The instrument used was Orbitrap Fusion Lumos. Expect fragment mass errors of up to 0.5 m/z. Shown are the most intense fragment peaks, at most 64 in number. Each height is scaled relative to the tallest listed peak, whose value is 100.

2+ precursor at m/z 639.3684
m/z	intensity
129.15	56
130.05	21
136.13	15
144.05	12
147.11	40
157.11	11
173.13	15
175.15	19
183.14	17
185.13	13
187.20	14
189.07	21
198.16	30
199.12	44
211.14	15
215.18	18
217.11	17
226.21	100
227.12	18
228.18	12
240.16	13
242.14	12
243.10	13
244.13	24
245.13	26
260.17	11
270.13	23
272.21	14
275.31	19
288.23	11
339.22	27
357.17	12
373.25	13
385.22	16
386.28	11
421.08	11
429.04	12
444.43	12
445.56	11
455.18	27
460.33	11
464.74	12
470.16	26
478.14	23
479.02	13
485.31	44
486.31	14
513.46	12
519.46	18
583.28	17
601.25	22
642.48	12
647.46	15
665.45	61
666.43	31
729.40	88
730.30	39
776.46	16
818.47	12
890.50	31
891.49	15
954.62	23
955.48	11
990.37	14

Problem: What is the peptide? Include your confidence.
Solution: [Gln->pyro-Glu]-QVLPQPM[Oxidation]PIKK [high]

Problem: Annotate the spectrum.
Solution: 147.11: y1, 275.31: y2, 485.31: y4, 729.40: y6, 954.62: y8, 211.14: b2, 421.08: b4, 890.50: b8, 129.15: y1-H2O, 776.46: b7-NH3, 183.14: a2, 486.31: y4 iso1, 730.30: y6 iso1, 891.49: b8 iso1, 955.48: y8 iso1

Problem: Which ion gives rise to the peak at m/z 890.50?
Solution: You are looking at b8 at m/z 890.50, which corresponds to the first 8 residues (QVLPQPMP), charge 1+.

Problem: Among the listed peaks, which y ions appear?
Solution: y1, y2, y4, y6 and y8.

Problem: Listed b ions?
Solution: b2, b4 and b8.

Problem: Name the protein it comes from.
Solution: Rabphilin-3A (Rph3a, P47708), residues 161 to 171.